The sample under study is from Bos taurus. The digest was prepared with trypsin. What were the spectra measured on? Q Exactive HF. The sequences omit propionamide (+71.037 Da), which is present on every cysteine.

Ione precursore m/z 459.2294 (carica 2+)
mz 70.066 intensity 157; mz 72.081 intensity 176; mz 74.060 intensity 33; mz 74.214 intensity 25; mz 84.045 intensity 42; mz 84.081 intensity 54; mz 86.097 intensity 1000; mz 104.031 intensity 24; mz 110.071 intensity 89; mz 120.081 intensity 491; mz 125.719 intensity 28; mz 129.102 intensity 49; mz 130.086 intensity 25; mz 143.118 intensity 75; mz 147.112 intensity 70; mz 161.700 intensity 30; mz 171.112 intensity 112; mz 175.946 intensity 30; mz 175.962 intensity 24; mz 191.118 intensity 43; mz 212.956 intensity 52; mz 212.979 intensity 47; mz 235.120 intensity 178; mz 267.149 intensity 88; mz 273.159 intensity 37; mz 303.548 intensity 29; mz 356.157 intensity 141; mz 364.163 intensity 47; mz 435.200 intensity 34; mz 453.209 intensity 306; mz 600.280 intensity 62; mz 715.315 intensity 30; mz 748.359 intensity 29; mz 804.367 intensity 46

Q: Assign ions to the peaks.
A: 356.157: y3+ | 453.209: y4+ | 600.280: y5+ | 804.367: y7+ | 171.112: b2+ | 435.200: y4-H2O+ | 143.118: a2+ | 235.120: internal PH | 364.163: internal PHE | 70.066: imm P | 84.045: imm E-H2O | 86.097: imm L/I | 110.071: imm H | 120.081: imm F

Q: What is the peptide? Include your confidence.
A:
  LGFFPHEA: very strong

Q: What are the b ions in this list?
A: b2.